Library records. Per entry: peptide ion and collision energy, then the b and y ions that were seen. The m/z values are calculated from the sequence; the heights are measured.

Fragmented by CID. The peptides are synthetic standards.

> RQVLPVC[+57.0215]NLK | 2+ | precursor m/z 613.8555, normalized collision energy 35
- 260.197|9% y2
- 285.167|2% b2
- 297.690|9% b5(2+)
- 317.173|1% y5(2+)
- 347.224|3% b6(2+)
- 365.699|1% y6(2+)
- 374.240|10% y3
- 384.235|19% b3
- 422.241|1% y7(2+)
- 427.239|6% b7(2+)
- 484.261|12% b8(2+)
- 497.319|100% b4
- 534.270|23% y4
- 535.805|1% y9(2+)
- 540.803|23% b9(2+)
- 594.372|3% b5
- 633.339|2% y5
- 693.441|60% b6
- 730.392|57% y6
- 843.476|10% y7
- 853.471|28% b7
- 942.544|6% y8
- 967.514|51% b8
- 1070.603|13% y9
- 1080.598|46% b9

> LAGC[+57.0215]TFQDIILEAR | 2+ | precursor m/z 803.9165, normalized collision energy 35
- 242.150|3% b3
- 246.156|28% y2
- 375.199|50% y3
- 402.181|10% b4
- 415.243|3% y7(2+)
- 479.272|2% y8(2+)
- 488.283|100% y4
- 503.228|11% b5
- 552.806|3% y9(2+)
- 601.367|99% y5
- 603.330|7% y10(2+)
- 650.297|11% b6
- 683.345|28% y11(2+)
- 711.856|49% y12(2+)
- 714.451|45% y6
- 747.375|29% y13(2+)
- 778.355|22% b7
- 829.478|76% y7
- 893.382|23% b8
- 957.536|99% y8
- 1006.466|36% b9
- 1104.605|95% y9
- 1119.550|52% b10
- 1205.652|87% y10
- 1232.634|27% b11
- 1361.677|26% b12
- 1365.683|4% y11
- 1422.705|17% y12
- 1432.714|18% b13

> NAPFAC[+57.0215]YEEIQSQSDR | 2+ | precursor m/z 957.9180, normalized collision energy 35
- 283.140|1% b3
- 290.146|1% y2
- 377.178|2% y3
- 430.208|1% b4
- 481.731|1% y8(2+)
- 501.246|2% b5
- 505.237|2% y4
- 546.252|1% y9(2+)
- 592.269|12% y5
- 627.784|1% y10(2+)
- 661.276|1% b6
- 707.799|1% y11(2+)
- 720.327|12% y6
- 816.852|1% y13(2+)
- 824.340|2% b7
- 833.411|6% y7
- 865.378|100% y14(2+)
- 900.896|5% y15(2+)
- 953.382|1% b8
- 962.454|1% y8
- 1082.425|2% b9
- 1091.496|6% y9
- 1195.509|5% b10
- 1254.560|6% y10
- 1323.567|4% b11
- 1410.599|1% b12
- 1414.590|7% y11
- 1485.627|4% y12
- 1538.658|2% b13
- 1625.690|1% b14
- 1632.696|1% y13
- 1729.749|2% y14
- 1740.717|1% b15

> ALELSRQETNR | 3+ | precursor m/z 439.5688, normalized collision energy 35
- 175.119|1% y1
- 185.128|75% b2
- 195.608|1% y3(2+)
- 260.130|1% y4(2+)
- 289.162|2% y2
- 314.171|23% b3
- 324.159|2% y5(2+)
- 335.698|1% b6(2+)
- 390.210|14% y3
- 399.727|8% b7(2+)
- 402.210|19% y6(2+)
- 427.255|24% b4
- 445.726|1% y7(2+)
- 464.248|8% b8(2+)
- 502.268|100% y8(2+)
- 514.287|4% b5
- 514.772|4% b9(2+)
- 519.252|10% y4
- 566.789|2% y9(2+)
- 623.331|13% y10(2+)
- 647.311|13% y5
- 670.388|2% b6
- 798.447|1% b7
- 803.412|1% y6
- 927.489|1% b8

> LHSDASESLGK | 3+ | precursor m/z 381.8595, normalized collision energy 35
- 147.113|2% y1
- 159.113|1% y3(2+)
- 204.134|5% y2
- 227.108|2% b4(2+)
- 251.150|4% b2
- 262.627|7% b5(2+)
- 267.150|7% y5(2+)
- 306.143|30% b6(2+)
- 310.666|15% y6(2+)
- 317.218|7% y3
- 338.182|11% b3
- 346.185|10% y7(2+)
- 370.664|100% b7(2+)
- 404.250|32% y4
- 414.180|4% b8(2+)
- 447.214|2% y9(2+)
- 453.209|3% b4
- 470.722|4% b9(2+)
- 515.744|4% y10(2+)
- 524.246|18% b5
- 533.293|24% y5
- 611.278|3% b6
- 620.325|3% y6
- 740.321|3% b7
- 827.353|1% b8

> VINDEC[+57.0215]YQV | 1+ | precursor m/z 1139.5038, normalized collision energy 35
- 327.203|1% b3
- 409.208|1% y3
- 442.230|1% b4
- 569.239|12% y4
- 571.272|6% b5
- 698.281|1% y5
- 731.303|18% b6
- 813.308|3% y6
- 894.366|42% b7
- 927.351|13% y7
- 1022.425|100% b8
- 1040.435|2% y8

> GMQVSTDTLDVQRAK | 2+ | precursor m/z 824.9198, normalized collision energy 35
- 317.128|22% b3
- 374.251|12% y3
- 415.248|1% y7(2+)
- 416.196|12% b4
- 465.772|2% y8(2+)
- 502.310|22% y4
- 503.228|13% b5
- 523.285|2% y9(2+)
- 573.809|4% y10(2+)
- 601.378|100% y5
- 604.276|5% b6
- 617.325|23% y11(2+)
- 666.859|23% y12(2+)
- 716.348|48% b13(2+)
- 716.405|48% y6
- 719.303|13% b7
- 730.889|24% y13(2+)
- 751.867|4% b14(2+)
- 796.409|10% y14(2+)
- 829.489|11% y7
- 930.537|85% y8
- 933.435|11% b9
- 1045.564|36% y9
- 1048.462|25% b10
- 1146.611|41% y10
- 1147.530|20% b11
- 1233.643|89% y11
- 1275.589|3% b12
- 1332.712|23% y12
- 1431.690|9% b13
- 1460.770|1% y13
- 1502.727|9% b14

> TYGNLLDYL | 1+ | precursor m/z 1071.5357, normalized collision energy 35
- 322.140|1% b3
- 410.192|1% y3
- 436.183|3% b4
- 523.276|2% y4
- 549.267|15% b5
- 636.360|4% y5
- 662.351|20% b6
- 750.403|2% y6
- 777.378|51% b7
- 807.425|13% y7
- 940.441|100% b8
- 970.488|1% y8

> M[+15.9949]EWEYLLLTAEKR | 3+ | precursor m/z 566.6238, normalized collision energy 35
- 175.119|3% y1
- 252.150|1% y4(2+)
- 277.085|8% b2
- 303.214|12% y2
- 359.216|6% y6(2+)
- 432.257|7% y3
- 463.165|10% b3
- 472.300|10% y8(2+)
- 503.294|13% y4
- 553.832|23% y9(2+)
- 592.207|3% b4
- 604.341|23% y5
- 618.353|47% y10(2+)
- 711.393|100% y11(2+)
- 717.425|14% y6
- 755.271|3% b5
- 762.376|1% b12(2+)
- 775.914|15% y12(2+)
- 830.509|5% y7
- 868.355|7% b6
- 943.594|1% y8
- 981.439|6% b7
- 1094.523|1% b8
- 1106.657|1% y9
- 1195.570|1% b9
- 1235.699|1% y10
- 1395.650|1% b11

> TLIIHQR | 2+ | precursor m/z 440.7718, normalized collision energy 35
- 175.119|12% y1
- 215.139|49% b2
- 277.164|7% y4(2+)
- 303.178|22% y2
- 328.223|32% b3
- 333.706|94% y5(2+)
- 353.716|1% b6(2+)
- 390.248|13% y6(2+)
- 440.236|1% y3
- 441.307|1% b4
- 553.320|100% y4
- 578.366|11% b5
- 666.405|89% y5
- 706.425|3% b6
- 779.489|1% y6